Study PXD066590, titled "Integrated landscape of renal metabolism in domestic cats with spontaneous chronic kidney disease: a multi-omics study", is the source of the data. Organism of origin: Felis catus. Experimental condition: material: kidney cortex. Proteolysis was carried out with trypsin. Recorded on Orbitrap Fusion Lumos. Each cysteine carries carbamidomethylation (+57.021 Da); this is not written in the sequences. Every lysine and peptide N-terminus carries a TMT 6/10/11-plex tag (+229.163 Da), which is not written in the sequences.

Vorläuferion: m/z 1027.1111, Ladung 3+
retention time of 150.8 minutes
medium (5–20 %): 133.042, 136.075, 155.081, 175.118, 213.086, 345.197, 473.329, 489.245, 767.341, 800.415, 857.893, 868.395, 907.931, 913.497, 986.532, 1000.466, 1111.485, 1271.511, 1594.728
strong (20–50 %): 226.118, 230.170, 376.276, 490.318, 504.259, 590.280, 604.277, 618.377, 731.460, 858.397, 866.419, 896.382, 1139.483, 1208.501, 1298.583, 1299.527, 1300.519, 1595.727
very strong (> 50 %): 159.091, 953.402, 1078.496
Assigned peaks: y(1) +R at 175.118 | y(4) +PTM at 504.259 | y(7) +FTN at 866.419 | y(9) +PD at 1078.496 | y(11) +GY at 1298.583 | y(15) at 1594.728 | b(1) +D at 345.197 | b(3) +GS at 489.245 | b(4) +D at 604.277 | b(5) +Y at 767.341 | b(6) +E at 896.382 | b(7) +G at 953.402 | b(8) +W at 1139.483 | a(8) at 1111.485 | int. PG at 155.081 | int. PD at 213.086 | int. PGA at 226.118 | imm. C(cam) at 133.042 | imm. Y at 136.075 | imm. W at 159.091 | whole tag at 230.170 | y(15) 13C at 1595.727
Best candidate: DGSDYEGWCWPGAAGYPDFTNPTMR
Certainty: 0.99
Modified residues: only the fixed ones
Formula: C134[13C]4H188N33[15N]O43S2
Monoisotopic mass: 3078.3115 Da
Error: -0.0 ppm
Intensity explained: 66%
Organism: Felis catus
Neutral mass: 3078.311 Da
Stretches of unproven order: G2-S3, C9-W10, P11-A14, G15-Y16, P17-D18, F19-N21, P22-M24